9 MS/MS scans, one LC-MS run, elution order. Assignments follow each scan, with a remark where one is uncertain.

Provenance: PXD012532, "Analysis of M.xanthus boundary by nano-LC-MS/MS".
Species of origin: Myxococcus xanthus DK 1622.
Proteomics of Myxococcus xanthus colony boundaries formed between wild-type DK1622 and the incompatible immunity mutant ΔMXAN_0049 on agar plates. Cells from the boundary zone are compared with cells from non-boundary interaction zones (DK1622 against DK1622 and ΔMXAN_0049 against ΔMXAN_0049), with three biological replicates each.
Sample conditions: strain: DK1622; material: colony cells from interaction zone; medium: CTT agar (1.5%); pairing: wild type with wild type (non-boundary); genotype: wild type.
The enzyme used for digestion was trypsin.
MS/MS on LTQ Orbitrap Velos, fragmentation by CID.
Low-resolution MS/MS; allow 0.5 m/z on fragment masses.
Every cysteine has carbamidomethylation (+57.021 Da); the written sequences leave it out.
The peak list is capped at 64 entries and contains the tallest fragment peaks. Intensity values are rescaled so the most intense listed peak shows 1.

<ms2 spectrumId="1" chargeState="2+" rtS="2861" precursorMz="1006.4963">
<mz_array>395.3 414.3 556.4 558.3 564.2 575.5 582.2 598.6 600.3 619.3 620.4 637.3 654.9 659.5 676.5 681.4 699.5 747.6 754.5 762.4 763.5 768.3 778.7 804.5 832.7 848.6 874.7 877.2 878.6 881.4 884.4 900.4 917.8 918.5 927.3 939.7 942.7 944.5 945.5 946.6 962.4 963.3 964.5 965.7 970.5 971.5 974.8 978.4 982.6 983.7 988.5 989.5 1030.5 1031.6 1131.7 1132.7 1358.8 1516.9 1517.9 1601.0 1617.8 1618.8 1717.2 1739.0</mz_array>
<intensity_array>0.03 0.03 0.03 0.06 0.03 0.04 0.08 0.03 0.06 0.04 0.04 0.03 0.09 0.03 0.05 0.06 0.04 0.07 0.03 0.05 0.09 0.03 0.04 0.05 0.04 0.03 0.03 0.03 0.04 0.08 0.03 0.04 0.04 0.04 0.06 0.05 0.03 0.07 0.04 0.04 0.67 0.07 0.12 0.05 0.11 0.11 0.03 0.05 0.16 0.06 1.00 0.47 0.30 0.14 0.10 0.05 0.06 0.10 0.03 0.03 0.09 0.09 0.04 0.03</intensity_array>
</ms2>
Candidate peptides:
1. SHAVTGTNLTPEGQACIQK (confident)
Modifications: only the fixed ones | Explained intensity: 28% | Cleavages seen: 9 of 18 | Peptide ends: one end was not made by the enzyme
Assignments:
619.3 y5
747.6 y6
804.5 y7
1030.5 y9
1131.7 y10
1358.8 y12
1516.9 y14
1617.8 y15
395.3 b4
768.3 b8
881.4 b9
982.6 b10
1601.0 y15-NH3
964.5 b10-H2O
983.7 b10+i
1031.6 y9+i
1132.7 y10+i
1517.9 y14+i
1618.8 y15+i

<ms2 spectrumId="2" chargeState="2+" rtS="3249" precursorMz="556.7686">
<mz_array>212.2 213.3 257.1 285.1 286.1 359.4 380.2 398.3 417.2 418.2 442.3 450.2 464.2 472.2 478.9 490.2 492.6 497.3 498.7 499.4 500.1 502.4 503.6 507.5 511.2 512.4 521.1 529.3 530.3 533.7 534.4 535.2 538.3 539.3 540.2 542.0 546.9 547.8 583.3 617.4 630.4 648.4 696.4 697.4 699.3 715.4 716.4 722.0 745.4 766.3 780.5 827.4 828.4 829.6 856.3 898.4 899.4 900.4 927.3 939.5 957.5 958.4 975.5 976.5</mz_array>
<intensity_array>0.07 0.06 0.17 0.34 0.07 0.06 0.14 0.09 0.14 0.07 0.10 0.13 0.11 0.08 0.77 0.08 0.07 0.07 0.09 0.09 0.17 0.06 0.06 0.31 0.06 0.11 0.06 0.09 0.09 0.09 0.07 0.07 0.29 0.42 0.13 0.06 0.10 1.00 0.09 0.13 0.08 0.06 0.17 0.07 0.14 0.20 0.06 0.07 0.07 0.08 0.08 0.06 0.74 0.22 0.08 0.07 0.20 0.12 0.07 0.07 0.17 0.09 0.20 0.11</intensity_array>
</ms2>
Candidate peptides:
1. HFLNAICTH (confident)
Modifications: only the fixed ones | Explained intensity: 44% | Cleavages seen: 8 of 8 | Peptide ends: one end was not made by the enzyme
Assignments:
417.2 y3
530.3 y4
715.4 y6
828.4 y7
975.5 y8
285.1 b2
398.3 b3
512.4 b4
696.4 b6
856.3 b7
957.5 b8
380.2 b3-H2O
939.5 b8-H2O
257.1 y2 or a2
583.3 b5 or y5-H2O
547.8 prec-H2O(2+)
716.4 y6+i
829.6 y7+i
976.5 y8+i

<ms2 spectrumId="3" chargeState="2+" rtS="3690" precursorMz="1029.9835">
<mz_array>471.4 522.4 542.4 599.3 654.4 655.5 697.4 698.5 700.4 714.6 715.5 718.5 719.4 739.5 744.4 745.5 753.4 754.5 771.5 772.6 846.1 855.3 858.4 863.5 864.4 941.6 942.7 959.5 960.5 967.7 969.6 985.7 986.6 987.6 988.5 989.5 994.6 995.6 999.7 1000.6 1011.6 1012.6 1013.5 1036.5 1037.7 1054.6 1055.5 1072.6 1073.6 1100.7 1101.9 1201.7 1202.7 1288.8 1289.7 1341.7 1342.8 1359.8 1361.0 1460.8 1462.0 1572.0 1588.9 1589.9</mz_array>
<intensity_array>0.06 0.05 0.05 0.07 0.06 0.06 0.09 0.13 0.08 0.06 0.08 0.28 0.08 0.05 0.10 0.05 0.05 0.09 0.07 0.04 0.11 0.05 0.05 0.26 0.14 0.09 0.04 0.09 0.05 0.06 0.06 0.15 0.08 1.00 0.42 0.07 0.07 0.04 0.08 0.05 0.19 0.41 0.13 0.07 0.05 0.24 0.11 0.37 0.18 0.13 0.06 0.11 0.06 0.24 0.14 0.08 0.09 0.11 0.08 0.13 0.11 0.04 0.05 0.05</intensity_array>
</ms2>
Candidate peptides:
1. WFHQTASTLPGDGSNLGDR (confident)
Modifications: none | Explained intensity: 66% | Cleavages seen: 9 of 18 | Peptide ends: one end was not made by the enzyme
Assignments:
718.5 y7
987.6 y10
1100.7 y11
1201.7 y12
1288.8 y13
1359.8 y14
1460.8 y15
1588.9 y16
863.5 y17(2+)
471.4 b3
599.3 b4
700.4 b5
771.5 b6
858.4 b7
959.5 b8
1072.6 b9
1341.7 b12
969.6 y10-H2O
1342.8 y14-NH3
753.4 b6-H2O
754.5 b6-NH3
941.6 b8-H2O
1054.6 b9-H2O
719.4 y7+i
942.7 b8-H2O+i
960.5 b8+i
988.5 y10+i
1055.5 b9-H2O+i
1073.6 b9+i
1101.9 y11+i
1202.7 y12+i
1289.7 y13+i
1361.0 y14+i
1462.0 y15+i
1589.9 y16+i

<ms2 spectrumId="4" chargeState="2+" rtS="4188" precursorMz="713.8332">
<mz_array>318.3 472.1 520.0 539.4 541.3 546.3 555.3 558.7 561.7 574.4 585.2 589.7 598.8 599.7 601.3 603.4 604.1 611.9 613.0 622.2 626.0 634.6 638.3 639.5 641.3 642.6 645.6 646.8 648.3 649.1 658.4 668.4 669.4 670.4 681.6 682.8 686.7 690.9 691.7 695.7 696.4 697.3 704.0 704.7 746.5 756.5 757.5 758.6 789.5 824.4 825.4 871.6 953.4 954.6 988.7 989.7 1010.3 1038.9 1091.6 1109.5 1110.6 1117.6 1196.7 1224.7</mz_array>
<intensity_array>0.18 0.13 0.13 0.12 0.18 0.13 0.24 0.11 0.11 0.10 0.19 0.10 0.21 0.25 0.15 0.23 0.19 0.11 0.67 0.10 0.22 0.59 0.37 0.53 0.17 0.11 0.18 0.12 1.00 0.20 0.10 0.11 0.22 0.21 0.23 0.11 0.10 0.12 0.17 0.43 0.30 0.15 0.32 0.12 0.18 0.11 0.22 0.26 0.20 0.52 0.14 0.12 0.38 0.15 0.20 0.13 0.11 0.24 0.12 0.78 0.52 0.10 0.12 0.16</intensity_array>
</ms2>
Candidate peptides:
1. GWGHTVGEEGVDAL (confident)
Modifications: none | Explained intensity: 36% | Cleavages seen: 7 of 13 | Peptide ends: one end was not made by the enzyme
Assignments:
318.3 y3
603.4 y6
789.5 y8
539.4 b5
638.3 b6
824.4 b8
953.4 b9
1109.5 b11
613.0 b12(2+)
648.3 b13(2+)
825.4 b8+i
954.6 b9+i
1110.6 b11+i

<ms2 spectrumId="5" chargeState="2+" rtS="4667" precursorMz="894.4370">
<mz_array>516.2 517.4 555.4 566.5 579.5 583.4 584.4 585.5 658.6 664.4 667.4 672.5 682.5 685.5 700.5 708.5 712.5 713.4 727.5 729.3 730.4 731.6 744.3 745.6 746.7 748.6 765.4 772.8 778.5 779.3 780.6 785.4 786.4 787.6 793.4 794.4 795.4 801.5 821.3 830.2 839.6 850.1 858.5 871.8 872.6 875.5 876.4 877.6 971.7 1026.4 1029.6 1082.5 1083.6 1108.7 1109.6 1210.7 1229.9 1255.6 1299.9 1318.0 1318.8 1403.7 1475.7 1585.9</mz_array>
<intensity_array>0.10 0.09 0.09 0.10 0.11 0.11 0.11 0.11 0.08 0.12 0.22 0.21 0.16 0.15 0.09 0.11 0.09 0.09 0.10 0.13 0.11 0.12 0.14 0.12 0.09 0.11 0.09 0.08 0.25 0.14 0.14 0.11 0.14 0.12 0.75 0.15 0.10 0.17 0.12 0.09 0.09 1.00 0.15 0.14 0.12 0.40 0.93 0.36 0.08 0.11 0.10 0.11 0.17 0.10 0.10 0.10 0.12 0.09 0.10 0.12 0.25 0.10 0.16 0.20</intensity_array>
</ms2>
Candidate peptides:
1. EALASADQGADTVEQVIA (leaning)
Assignments:
1403.7 y14
786.4 b8
1029.6 b11
658.6 y6 or b7

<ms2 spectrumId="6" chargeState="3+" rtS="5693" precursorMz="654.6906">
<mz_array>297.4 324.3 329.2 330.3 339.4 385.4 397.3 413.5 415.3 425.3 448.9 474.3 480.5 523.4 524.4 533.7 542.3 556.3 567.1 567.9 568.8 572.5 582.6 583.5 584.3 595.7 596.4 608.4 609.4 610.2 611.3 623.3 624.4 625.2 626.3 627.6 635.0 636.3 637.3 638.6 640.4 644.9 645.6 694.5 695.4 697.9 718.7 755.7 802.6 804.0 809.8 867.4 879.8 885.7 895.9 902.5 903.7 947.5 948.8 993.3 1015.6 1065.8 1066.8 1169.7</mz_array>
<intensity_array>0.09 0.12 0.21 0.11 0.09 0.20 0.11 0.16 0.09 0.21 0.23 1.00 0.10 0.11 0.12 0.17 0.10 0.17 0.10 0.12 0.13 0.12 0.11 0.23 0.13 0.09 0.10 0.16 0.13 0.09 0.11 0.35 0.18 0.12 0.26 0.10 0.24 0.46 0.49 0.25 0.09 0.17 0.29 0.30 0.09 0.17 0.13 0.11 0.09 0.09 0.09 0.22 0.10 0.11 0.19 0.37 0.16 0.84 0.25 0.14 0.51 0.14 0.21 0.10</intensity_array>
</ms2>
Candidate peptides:
1. VLTNVIDFLPGVAPYESK (confident)
Modifications: none | Explained intensity: 33% | Cleavages seen: 6 of 17 | Peptide ends: one end was not made by the enzyme
Assignments:
623.3 y5
694.5 y6
947.5 y9
474.3 y9(2+)
640.4 b6
902.5 b8
1015.6 b9
1169.7 b11
635.0 b12(2+)
624.4 y5+i
695.4 y6+i

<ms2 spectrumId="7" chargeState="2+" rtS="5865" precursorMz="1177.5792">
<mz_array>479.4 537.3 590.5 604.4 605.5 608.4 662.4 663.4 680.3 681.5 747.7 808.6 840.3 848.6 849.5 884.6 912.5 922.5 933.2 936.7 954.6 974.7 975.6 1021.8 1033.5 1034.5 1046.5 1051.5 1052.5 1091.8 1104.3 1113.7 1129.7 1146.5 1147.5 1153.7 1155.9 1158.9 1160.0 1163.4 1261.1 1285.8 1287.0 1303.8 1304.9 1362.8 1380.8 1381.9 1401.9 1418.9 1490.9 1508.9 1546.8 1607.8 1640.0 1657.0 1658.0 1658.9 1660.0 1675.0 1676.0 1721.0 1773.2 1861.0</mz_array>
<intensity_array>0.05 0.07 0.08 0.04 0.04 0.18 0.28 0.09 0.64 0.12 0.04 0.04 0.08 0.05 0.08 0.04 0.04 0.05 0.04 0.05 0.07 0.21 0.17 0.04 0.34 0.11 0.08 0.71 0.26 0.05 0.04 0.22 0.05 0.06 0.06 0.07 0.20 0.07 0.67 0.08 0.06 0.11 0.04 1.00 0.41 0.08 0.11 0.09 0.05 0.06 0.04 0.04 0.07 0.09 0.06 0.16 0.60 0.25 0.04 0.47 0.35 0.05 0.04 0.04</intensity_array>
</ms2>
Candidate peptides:
1. EALASADQGADTVEQVIASTLSR plus a sodium ion in place of a proton (+21.982 Da), site not determined (tentative)
Assignments:
747.7 y7
974.7 y9
1303.8 y12
1418.9 y13
1546.8 y15
1675.0 y16
680.3 b7
1051.5 b11
1380.8 b14
1508.9 b15
1607.8 b16
1721.0 b17
1285.8 y12-H2O
1401.9 y13-NH3
1657.0 y16-H2O
1658.0 y16-NH3
662.4 b7-H2O
1033.5 b11-H2O
1362.8 b14-H2O
537.3 a6
663.4 b7-H2O+i
681.5 b7+i
975.6 y9+i
1052.5 b11+i
1304.9 y12+i
1381.9 b14+i
1658.9 y16-NH3+i
1676.0 y16+i

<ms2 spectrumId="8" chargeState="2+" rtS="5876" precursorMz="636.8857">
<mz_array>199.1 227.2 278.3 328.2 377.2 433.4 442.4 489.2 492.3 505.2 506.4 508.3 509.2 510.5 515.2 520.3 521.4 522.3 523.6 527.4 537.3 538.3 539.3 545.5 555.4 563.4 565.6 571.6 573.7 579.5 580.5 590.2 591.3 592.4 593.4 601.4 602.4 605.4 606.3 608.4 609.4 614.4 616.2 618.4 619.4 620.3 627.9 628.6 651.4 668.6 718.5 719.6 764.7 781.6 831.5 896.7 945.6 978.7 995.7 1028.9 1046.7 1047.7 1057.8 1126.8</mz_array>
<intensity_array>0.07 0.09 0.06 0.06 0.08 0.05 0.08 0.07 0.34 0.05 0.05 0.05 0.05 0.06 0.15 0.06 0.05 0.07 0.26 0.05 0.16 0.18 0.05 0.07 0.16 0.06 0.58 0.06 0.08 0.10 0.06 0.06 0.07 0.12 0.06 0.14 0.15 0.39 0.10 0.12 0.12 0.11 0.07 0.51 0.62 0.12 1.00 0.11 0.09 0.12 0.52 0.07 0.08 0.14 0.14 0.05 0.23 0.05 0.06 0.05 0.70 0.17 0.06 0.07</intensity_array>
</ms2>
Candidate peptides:
1. LLTNLLLDVMK (confident)
Modifications: none | Explained intensity: 53% | Cleavages seen: 9 of 10 | Peptide ends: one end was not made by the enzyme
Assignments:
278.3 y2
377.2 y3
492.3 y4
605.4 y5
718.5 y6
831.5 y7
945.6 y8
1046.7 y9
227.2 b2
328.2 b3
442.4 b4
555.4 b5
668.6 b6
781.6 b7
896.7 b8
995.7 b9
1126.8 b10
537.3 b5-H2O
538.3 b5-NH3
651.4 b6-NH3
978.7 b9-NH3
527.4 a5
627.9 prec-H2O(2+)
539.3 b5-NH3+i
606.3 y5+i
719.6 y6+i
1047.7 y9+i

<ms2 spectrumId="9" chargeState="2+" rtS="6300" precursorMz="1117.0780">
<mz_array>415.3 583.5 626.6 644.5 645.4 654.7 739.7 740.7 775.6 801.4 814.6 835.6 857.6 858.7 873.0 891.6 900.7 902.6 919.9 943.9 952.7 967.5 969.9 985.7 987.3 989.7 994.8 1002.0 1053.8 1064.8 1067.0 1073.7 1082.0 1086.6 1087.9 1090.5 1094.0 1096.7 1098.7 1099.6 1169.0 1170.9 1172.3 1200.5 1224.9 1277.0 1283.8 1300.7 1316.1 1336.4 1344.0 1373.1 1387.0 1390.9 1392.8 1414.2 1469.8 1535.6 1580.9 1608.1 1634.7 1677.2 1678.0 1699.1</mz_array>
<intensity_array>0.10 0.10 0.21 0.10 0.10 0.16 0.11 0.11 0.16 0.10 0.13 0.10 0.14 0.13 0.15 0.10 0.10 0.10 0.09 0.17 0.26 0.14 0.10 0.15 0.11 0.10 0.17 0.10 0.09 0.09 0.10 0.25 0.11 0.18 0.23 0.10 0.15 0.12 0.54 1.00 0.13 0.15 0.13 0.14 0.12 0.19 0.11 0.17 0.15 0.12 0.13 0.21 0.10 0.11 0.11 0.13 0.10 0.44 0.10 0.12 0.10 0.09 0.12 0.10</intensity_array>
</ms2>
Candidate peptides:
1. VQAGQDVYATLETN[Deamidated]QGAIVVR (doubtful)
2. VQAGQDVYATLETNQ[Deamidated]GAIVVR (doubtful)
The doubt is over which residue is modified.
Assignments (top candidate):
857.6 y8
1087.9 y10
1373.1 y13
1535.6 y14
1283.8 y12-H2O